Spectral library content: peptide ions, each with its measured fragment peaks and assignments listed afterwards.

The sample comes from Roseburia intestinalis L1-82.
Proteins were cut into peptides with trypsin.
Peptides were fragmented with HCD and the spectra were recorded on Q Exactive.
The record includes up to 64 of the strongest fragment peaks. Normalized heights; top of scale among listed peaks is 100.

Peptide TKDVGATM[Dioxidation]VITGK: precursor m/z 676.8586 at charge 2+
101.07 1
110.07 9
129.10 100 y1-H2O
129.11 2
130.09 6 y1-NH3
136.08 3
139.09 1
147.11 7 y1
175.12 7
177.10 1
185.13 3
186.12 3 y2-H2O
187.11 3 y2-NH3
199.11 3
204.13 13 y2
212.14 7 b2-H2O
213.12 1 b2-NH3
215.14 1 int. IT
226.12 2
227.10 1
230.15 20 b2
235.14 1
237.13 1
239.11 1
240.13 2
263.10 1 int. M[Dioxidation]V
265.08 3 int. TM[Dioxidation]
267.11 1
272.12 8 int. DVG
305.18 19 y3
327.17 5 b3-H2O
343.20 1 int. KDV
345.18 19 b3
364.15 3 int. TM[Dioxidation]V
371.19 6
393.14 1 int. GATM[Dioxidation]
416.25 2 a4
418.27 8 y4
444.25 5 b4
474.20 1
492.21 4
517.34 1 y5
572.30 1 b6
589.23 1
607.24 2
626.33 3 y12^2
626.83 4 y12^2 isotope
649.00 1
654.34 4
654.67 7
655.01 6
680.37 1 y6
706.31 3
765.36 2
781.41 7 y7
852.44 3 y8
909.47 20 y9
935.45 3 b9
1008.54 7 y10
1048.53 1 b10
1123.57 17 y11
Estimated confidence: 0.90

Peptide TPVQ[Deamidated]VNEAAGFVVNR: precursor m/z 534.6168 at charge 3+
120.08 100 F immonium
129.07 5 int. AG
129.10 15
136.08 17
143.12 5
147.11 5
149.04 5
158.09 5 y1-NH3
167.06 10
169.13 7 int. PV-CO
171.11 6 a2
173.13 6
175.12 34 y1
177.10 20 int. GF-CO
187.14 27
197.13 12 int. PV
200.14 5
201.12 7
205.10 12 int. GF
214.12 5 int. VN
215.14 5
219.15 12 int. FV-CO
221.08 6
225.04 14
226.04 6
235.11 6
239.09 22
240.10 9
241.09 5
244.09 7 int. NE
245.08 5
247.14 5 int. FV
255.11 5
272.14 15 y2-NH3
276.13 6 int. AGF
289.16 16 y2
298.18 8 b3
299.06 8
304.16 9 int. GFV
319.21 5
322.19 26
326.17 13 int. PVQ[Deamidated]
371.20 8 y3-NH3
385.19 7
388.23 65 y3
420.71 5
425.24 7 int. PVQ[Deamidated]V
426.23 6
427.22 20 b4
487.30 69 y4
500.36 6
508.28 5 b5-H2O
526.29 14 b5
622.32 6 b6-H2O
634.37 23 y5
640.33 21 b6
691.39 76 y6
693.41 7
751.36 7 b7-H2O
762.42 47 y7
769.37 41 b7
833.46 5 y8
840.41 8 b8
950.46 5 b10-H2O
Estimated confidence: 0.85
Alternative assignments: TPVQVN[Deamidated]EAAGFVVNR [0.10]

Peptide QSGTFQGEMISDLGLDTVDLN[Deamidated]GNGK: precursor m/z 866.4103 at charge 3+
183.11 7 int. IS-H2O
197.13 9
199.07 7 b2-NH3
201.09 11
201.12 31 int. IS
203.07 8 int. SD
204.13 19 y2
215.14 8
216.10 9 b2
217.08 14 int. DT
217.14 8
229.12 18 int. DL
242.15 12
270.14 8
272.12 8
276.13 9 int. FQ
286.14 16 int. DLG
298.14 14 int. ISD-H2O
312.16 8
315.13 8 int. QGE
316.15 15 int. ISD
318.18 16 y3
339.13 14
357.14 15 b4-NH3
371.19 12
373.17 13 int. SDLG
375.20 53 y4
399.22 8 int. DLGL
447.19 9 int. MISD
472.21 9
473.20 16 y5-NH3
486.20 13
486.26 9
490.23 100 y5
503.23 9 b5-H2O
504.21 12 b5-NH3
521.24 9 b5
540.24 8
601.28 8
603.31 46 y6
631.28 8 b6-H2O
632.26 10 b6-NH3
649.29 13 b6
689.29 13 b7-NH3
701.31 9 y7-NH3
718.34 64 y7
817.35 11 b8-H2O
817.41 24 y8
818.34 16 b8-NH3
835.36 25 b8
900.44 10 y9-H2O
918.45 30 y9
948.39 15 b9-H2O
949.38 16 b9-NH3
966.40 30 b9
1015.46 10 y10-H2O
1033.48 47 y10
1079.48 10 b10
1146.57 11 y11
1185.57 11 y12-H2O
1203.58 28 y12
1263.53 12 b12-H2O
1281.54 19 b12
1518.72 8 y15
Estimated confidence: 0.98

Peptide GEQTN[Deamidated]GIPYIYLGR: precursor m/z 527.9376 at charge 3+
110.07 6
115.09 5
120.08 15
124.04 5
129.10 8
134.99 5
136.08 58 Y immonium
141.07 18
145.06 4
147.11 6
150.99 4
158.09 6 y1-NH3
159.08 27 a2
175.12 21 y1
184.11 5
185.09 6
187.07 20 b2
195.08 3
212.10 8 int. QT-H2O
213.09 6
215.11 9 y2-NH3
215.14 4
229.12 4
230.11 8 int. QT
232.14 21 y2
233.13 64 int. PY-CO
240.10 5
249.16 18 int. YI-CO
258.14 6
261.12 40 int. PY
274.10 9 int. TN[Deamidated]G
277.15 14 int. YI
286.14 4 int. N[Deamidated]GI
315.13 10 b3
328.20 7 y3-NH3
341.11 4
341.15 4
341.18 5
345.22 29 y3
359.19 8
367.12 5
374.21 10 int. IPY
385.13 6
387.19 4 int. TN[Deamidated]GI
398.17 4 b4-H2O
416.18 4 b4
441.25 17 y7^2
452.21 5
470.23 5
491.26 5 y4-NH3
497.23 4
508.29 100 y4
515.25 4
537.27 4 int. PYIY
570.22 10 b6-H2O
588.23 6 b6
621.37 88 y5
683.30 12 b7-H2O
701.31 9 b7
712.38 5
784.43 53 y6
881.49 60 y7
943.42 4 b9-H2O
961.42 4 b9
Estimated confidence: 0.98

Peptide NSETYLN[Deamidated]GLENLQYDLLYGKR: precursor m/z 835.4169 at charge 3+
174.09 24 a2
175.12 45 y1
183.11 13
185.06 17 b2-NH3
186.09 13
187.14 14
199.18 29
201.12 18
202.08 57 b2
213.09 19
215.14 14
225.12 14
227.18 13
228.13 34
229.12 14
237.12 22
242.15 51
244.17 40
249.16 12
258.14 13
262.15 36 y4^2
265.12 18
276.17 67
286.14 15 int. LN[Deamidated]G
299.17 81
300.12 16
313.11 20 b3-H2O
331.12 32 b3
339.17 18
357.25 13
360.24 30 y3
384.26 18
414.16 23 b4-H2O
432.17 13 b4
465.28 14
523.30 33 y4
636.38 20 y5
658.38 14
749.47 30 y6
758.41 23
779.96 16
829.44 100
841.45 15 y14^2
858.49 25
864.49 27 y7
898.96 31 y15^2
928.51 34
932.48 18
955.50 17 y16^2
956.00 22 y16^2 isotope
1008.55 19
1027.56 56 y8
1045.56 16
1075.58 18
1132.60 65
1155.61 51 y9
1203.64 26
1260.66 96
1268.70 20 y10
1382.74 26 y11
1430.77 55
1511.78 12 y12
1512.79 13 y12 isotope
1797.92 14
Estimated confidence: 0.99